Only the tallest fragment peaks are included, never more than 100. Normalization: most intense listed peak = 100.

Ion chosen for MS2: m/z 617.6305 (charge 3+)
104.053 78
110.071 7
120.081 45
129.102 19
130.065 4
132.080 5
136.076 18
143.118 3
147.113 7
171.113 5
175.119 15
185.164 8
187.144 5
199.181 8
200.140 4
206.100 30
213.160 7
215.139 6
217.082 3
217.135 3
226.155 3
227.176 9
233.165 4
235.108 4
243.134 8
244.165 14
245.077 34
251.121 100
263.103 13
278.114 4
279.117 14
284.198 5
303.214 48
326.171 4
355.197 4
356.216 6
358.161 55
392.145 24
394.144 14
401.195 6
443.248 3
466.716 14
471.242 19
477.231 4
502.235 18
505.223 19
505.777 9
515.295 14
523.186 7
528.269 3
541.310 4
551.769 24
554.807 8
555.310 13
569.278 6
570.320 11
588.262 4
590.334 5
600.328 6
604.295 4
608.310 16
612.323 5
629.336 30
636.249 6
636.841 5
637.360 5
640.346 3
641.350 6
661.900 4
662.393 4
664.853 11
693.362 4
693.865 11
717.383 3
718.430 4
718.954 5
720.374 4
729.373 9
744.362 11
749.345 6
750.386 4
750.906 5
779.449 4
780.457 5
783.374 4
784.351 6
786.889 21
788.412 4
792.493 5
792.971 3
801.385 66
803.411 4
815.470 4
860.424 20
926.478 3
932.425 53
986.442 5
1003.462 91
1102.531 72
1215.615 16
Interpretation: MFDELIVAMGDNPDKR
Est. probability: 99%
Could also be: nothing close
Modified residues: none | Calculated monoisotopic mass: 1849.8703 Da | Mass error: -0.3 ppm | Intensity explained: 75% | Protein match: Phosphopantetheine adenylyltransferase (coaD, B2UMK0) | Location: 28-43
Identified fragments: 104.053 = M immonium; 120.081 = F immonium; 143.118 = internal VA-CO; 171.113 = internal VA; 175.119 = y1; 185.164 = internal IV-CO; 199.181 = internal LI-CO; 213.160 = internal IV; 215.139 = internal EL-CO; 217.082 = internal DE-CO; 227.176 = internal LI; 235.108 = internal FD-CO; 243.134 = internal EL; 245.077 = internal DE; 251.121 = a2; 263.103 = internal FD; 279.117 = b2; 284.198 = internal IVA; 303.214 = y2; 356.216 = internal ELI; 358.161 = internal DEL; 392.145 = internal FDE; 394.144 = b3; 401.195 = y7^2; 466.716 = y8^2; 471.242 = internal DELI; 502.235 = y9^2; 515.295 = y4; 523.186 = b4; 551.769 = y10^2; 608.310 = y11^2; 629.336 = y5; 664.853 = y12^2; 720.374 = y13-H2O^2; 729.373 = y13^2; 744.362 = y6; 783.374 = y7-H2O; 784.351 = y7-NH3; 786.889 = y14^2; 801.385 = y7; 860.424 = y15^2; 932.425 = y8; 986.442 = y9-NH3; 1003.462 = y9; 1102.531 = y10; 1215.615 = y11

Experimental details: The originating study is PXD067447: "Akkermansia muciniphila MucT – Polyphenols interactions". The sample was prepared from Akkermansia muciniphila ATCC BAA-835. The sample: strain: MucT (ATCC BAA-835); material: cells; medium: basal medium; treatment: vehicle control; time: 21 h. Proteins were proteolysed with trypsin. Peptides were fragmented with HCD and the spectra were recorded on Orbitrap Exploris 480.